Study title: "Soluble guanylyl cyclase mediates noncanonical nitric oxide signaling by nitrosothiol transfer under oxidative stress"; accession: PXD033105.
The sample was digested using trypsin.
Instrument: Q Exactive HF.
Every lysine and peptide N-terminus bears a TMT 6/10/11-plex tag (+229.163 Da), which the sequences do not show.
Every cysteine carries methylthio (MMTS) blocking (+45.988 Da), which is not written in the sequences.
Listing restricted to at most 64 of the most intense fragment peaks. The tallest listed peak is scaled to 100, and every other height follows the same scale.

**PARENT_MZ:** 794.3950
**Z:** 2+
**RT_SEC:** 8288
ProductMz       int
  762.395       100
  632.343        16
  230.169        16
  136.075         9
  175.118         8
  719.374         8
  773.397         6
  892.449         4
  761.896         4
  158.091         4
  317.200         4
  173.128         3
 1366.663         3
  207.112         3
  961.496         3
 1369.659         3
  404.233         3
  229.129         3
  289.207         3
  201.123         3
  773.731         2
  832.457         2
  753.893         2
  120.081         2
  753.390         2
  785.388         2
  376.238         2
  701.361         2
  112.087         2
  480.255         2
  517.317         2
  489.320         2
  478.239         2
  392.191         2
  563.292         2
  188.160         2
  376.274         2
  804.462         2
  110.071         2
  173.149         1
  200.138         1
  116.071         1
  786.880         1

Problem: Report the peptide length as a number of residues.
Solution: Its length is 12 residues.

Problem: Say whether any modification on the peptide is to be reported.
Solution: Yes. On the peptide: oxidation on M8.

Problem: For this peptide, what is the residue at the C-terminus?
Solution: The residue is arginine (R).

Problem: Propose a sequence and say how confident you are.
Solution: SSLDSIEM[+15.9949]AYAR
Chance of being right: 0.99
Alternatives: none found

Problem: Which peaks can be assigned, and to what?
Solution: 175.118 [y1]; 480.255 [y4]; 317.200 [b1]; 404.233 [b2]; 517.317 [b3]; 632.343 [b4]; 719.374 [b5]; 832.457 [b6]; 961.496 [b7]; 158.091 [y1-NH3]; 229.129 [y2-NH3]; 392.191 [y3-NH3]; 563.292 [y5-CH4SO]; 892.449 [y8-CH4SO]; 701.361 [b5-H2O]; 289.207 [a1]; 376.238 [a2]; 489.320 [a3]; 804.462 [a6]; 762.395 [precursor-CH4SO++]; 785.388 [precursor-H2O++]; 112.087 [immonium R-NH3]; 136.075 [immonium Y]; 230.169 [whole tag]

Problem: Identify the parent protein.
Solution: Nuclear pore complex protein Nup93 (Nup93, Q8BJ71, Mus musculus), residues 176 to 187; it is shared, with other genes numbering 1.